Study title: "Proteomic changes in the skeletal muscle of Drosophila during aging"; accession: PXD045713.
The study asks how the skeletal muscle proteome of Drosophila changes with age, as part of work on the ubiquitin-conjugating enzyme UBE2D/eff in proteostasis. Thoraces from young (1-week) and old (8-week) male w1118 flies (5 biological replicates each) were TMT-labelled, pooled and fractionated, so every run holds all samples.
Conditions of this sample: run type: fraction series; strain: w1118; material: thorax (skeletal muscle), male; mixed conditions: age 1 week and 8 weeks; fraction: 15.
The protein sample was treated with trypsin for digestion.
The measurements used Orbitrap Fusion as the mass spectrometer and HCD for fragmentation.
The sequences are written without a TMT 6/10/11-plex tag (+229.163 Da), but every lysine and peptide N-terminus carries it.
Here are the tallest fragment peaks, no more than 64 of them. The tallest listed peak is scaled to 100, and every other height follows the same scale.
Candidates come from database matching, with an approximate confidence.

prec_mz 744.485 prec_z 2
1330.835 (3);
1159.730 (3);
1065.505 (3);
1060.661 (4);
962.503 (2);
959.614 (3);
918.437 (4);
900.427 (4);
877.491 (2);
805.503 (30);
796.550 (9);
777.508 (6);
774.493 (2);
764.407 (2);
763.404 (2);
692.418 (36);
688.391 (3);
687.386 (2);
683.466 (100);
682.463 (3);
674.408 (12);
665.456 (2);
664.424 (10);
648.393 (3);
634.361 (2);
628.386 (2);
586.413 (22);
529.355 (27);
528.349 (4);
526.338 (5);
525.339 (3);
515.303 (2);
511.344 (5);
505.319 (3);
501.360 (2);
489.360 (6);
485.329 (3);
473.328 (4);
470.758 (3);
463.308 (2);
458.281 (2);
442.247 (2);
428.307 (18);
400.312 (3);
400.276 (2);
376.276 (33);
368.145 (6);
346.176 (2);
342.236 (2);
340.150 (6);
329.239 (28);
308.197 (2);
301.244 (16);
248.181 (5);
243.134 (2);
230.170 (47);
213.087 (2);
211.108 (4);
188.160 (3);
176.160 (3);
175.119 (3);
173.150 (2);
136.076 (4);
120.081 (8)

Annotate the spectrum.
y1: 376.276
y2: 489.360
y3: 586.413
y4: 683.466
y4(2+): 342.236
y5: 796.550
y6: 959.614
y7: 1060.661
y8: 1159.730
b1: 329.239
b2: 428.307
b3: 529.355
b4: 692.418
b5: 805.503
y4-H2O: 665.456
b3-H2O: 511.344
b4-H2O: 674.408
a1: 301.244
a2: 400.312
a3: 501.360
a4: 664.424
a5: 777.508
int(LPP): 308.197
imm Y: 136.076
intact tag: 230.170

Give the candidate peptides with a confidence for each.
{"VVTYLPPIK": "very strong"}

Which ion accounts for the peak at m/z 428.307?
For m/z 428.307, the assignment is b2: the first 2 residues (VV), charge 1+.